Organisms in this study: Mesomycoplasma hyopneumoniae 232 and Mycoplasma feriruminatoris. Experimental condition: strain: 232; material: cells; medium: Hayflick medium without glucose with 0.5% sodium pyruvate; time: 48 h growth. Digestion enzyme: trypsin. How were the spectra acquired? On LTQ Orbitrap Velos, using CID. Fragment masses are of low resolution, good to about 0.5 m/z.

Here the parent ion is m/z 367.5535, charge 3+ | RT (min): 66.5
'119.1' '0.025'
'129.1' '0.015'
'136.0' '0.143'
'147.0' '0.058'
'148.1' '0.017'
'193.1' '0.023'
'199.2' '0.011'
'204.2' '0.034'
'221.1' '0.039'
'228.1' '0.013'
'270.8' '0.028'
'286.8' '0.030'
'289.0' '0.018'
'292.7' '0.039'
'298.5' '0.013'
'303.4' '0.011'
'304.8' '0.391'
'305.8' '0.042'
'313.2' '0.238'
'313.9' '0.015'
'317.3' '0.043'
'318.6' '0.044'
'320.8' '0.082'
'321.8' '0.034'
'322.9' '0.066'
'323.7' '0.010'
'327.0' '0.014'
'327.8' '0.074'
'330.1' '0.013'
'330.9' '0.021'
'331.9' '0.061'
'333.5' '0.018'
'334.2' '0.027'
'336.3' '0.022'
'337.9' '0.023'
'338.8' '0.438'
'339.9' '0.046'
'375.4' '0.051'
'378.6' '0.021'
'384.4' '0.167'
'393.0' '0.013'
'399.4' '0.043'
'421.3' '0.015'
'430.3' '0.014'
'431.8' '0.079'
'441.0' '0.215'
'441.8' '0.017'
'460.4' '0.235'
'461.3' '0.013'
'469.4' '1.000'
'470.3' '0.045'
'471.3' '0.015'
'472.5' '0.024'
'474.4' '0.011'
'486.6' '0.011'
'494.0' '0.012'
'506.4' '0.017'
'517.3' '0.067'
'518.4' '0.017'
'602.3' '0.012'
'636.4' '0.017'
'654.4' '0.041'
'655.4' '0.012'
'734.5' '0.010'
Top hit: YGIIHSLIGK
Posterior probability: 99%
PTMs: none; Elemental formula: C52H85N13O13; Calculated monoisotopic mass: 1099.6390 Da; Error: -0.3 ppm; Matched intensity: 53%; Backbone bonds with an ion: 8 of 9; Order taken from the database: G9-K10
Ion assignments: 469.4 (y9++); 313.2 (y9+++); 460.4 (y9-H2O++); 441.0 (y8++); 384.4 (y7++); 136.0 (imm(Y)); 517.3 (y5+); 317.3 (y3+); 654.4 (y6+); 221.1 (b2+); 292.7 (b5++); 204.2 (y2+); 334.2 (b3+); 193.1 (a2+); 336.3 (b6++); 518.4 (y5+ isotope); 655.4 (y6+ isotope)